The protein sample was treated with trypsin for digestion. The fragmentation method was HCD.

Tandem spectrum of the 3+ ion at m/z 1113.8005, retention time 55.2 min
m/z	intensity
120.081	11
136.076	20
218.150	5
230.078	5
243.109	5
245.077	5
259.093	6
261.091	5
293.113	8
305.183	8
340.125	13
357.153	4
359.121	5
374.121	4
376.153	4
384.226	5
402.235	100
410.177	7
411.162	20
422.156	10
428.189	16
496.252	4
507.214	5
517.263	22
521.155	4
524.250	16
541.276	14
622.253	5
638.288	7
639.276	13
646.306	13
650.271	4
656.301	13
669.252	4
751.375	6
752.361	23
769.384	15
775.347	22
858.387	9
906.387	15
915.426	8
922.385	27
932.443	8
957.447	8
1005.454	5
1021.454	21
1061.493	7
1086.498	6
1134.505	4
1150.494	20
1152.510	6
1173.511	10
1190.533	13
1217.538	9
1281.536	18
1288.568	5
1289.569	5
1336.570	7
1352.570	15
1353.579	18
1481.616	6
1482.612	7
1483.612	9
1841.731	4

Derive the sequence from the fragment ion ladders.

Precursor m/z 1113.8005 at 3+ works out to 3338.380 Da neutral mass.

With water plus a proton (19.018) as the starting point, the y ladder from the C-terminus reads:
y2 218.150: +199.132 = maybe A + K; order not shown
y3 305.183: +87.033 = S
y4 402.235: +97.052 = P
y5 517.263: +115.028 = D
y6 646.306: +129.043 = E
y7 775.347: +129.041 = E
y8 922.385: +147.038 = M(+15.99)
y9 1021.454: +99.069 = V
y10 1150.494: +129.040 = E
y11 1281.536: +131.042 = M
y12 1352.570: +71.034 = A
y13 1481.616: +129.046 = E
Last y ion to MH+: 1857.77 = an unread stretch

The b ladder begins at 1.007 (a proton) and is read from the N-terminus:
b2 243.109: +242.102 = maybe N + Q; order not shown
b3 357.153: +114.044 = N
b4 428.189: +71.036 = A
b5 541.276: +113.087 = L/I
b6 656.301: +115.025 = D
b7 769.384: +113.083 = L/I
b8 932.443: +163.059 = Y
b9 1061.493: +129.050 = E
b10 1190.533: +129.040 = E

Across the two ladders, b 1190.533 to the complement of y 1481.616: 668.25 = an unread stretch

Sequence with mass gaps: [gap 242.102]NALDLYEE[gap 668.25]EAMEVM[Oxidation]EEDPS[gap 199.132]. Any L could be I.

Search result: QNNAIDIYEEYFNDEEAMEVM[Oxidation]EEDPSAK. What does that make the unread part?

242.102 = QN (calculated 242.102)
668.25 = YFNDE (calculated 668.244)
199.132 = AK (calculated 199.132)
The peptide's calculated mass is 3338.375 Da.

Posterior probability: 85%
Competing matches: QNNAIDIYEEYFNDEEAM[Oxidation]EVMEEDPSAK, 15%
Peak labels for the leading candidate:
y2 218.150
y3 305.183
y4 402.235
y5 517.263
y6 646.306
y7 775.347
y8 922.385
y9 1021.454
y10 1150.494
y11 1281.536
y12 1352.570
y13 1481.616
b2 243.109
b3 357.153
b4 428.189
b5 541.276
b6 656.301
b7 769.384
b8 932.443
b9 1061.493
b10 1190.533
y4-18 384.226
y8-64 858.387
y10-64 1086.498
y11-64 1217.538
y12-64 1288.568
b3-17 340.125
b4-18 410.177
b4-17 411.162
b5-17 524.250
b6-18 638.288
b6-17 639.276
b7-18 751.375
b7-17 752.361
b8-17 915.426
b10-17 1173.511
b11-17 1336.570
internal ND 230.078
internal DE 245.077
internal EE 259.093
internal ME 261.091
internal YE 293.113
internal NDE 359.121
internal DEE 374.121
internal EVM[Oxidation] 376.153
internal YEE 422.156
internal M[Oxidation]EED 521.155
immonium F 120.081
immonium Y 136.076
y12-64 isotope 1289.569
y12 isotope 1353.579
y13 isotope 1482.612
y13 2nd isotope 1483.612